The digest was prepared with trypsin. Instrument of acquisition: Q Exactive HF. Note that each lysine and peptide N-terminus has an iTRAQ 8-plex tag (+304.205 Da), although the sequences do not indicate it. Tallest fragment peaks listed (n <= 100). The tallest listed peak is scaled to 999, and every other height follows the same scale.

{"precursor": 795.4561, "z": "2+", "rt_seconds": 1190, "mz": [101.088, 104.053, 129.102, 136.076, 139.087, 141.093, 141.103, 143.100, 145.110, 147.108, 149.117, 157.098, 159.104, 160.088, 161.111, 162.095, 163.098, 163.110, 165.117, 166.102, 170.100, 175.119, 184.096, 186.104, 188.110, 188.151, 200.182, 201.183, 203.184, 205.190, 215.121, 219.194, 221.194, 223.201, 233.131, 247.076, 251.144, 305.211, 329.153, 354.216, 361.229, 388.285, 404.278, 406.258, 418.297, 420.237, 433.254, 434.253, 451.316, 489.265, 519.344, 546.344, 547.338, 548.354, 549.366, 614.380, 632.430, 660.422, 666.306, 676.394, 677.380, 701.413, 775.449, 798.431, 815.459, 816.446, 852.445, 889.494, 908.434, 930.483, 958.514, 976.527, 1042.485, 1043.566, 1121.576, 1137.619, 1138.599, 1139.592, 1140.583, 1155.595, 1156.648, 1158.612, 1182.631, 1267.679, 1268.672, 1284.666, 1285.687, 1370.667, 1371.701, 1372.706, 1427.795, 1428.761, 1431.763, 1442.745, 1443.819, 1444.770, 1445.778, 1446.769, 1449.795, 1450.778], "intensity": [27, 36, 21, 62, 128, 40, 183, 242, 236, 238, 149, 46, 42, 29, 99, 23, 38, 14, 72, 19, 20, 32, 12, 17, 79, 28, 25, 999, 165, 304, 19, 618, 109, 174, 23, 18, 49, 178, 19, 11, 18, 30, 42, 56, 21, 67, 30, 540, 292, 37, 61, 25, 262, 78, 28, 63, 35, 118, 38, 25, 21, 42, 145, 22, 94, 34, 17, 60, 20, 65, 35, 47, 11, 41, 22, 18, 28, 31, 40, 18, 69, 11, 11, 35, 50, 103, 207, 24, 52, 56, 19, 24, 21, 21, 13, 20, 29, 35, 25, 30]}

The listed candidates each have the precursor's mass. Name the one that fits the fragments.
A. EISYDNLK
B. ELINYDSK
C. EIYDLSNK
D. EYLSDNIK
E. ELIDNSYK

Answer: E, ELIDNSYK.

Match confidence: 0.99
Peaks accounted for:
mz,ion
434.253,b1
451.316,y1
547.338,b2
305.211,cleaved tag
775.449,b4
660.422,b3
815.459,y4
1156.648,y7
930.483,y5
614.380,y2
136.076,Y immonium
519.344,a2
889.494,b5
406.258,a1
976.527,b6
701.413,y3
1043.566,y6
958.514,b6-H2O
632.430,a3
1139.592,b7
798.431,y4-NH3
1121.576,b7-H2O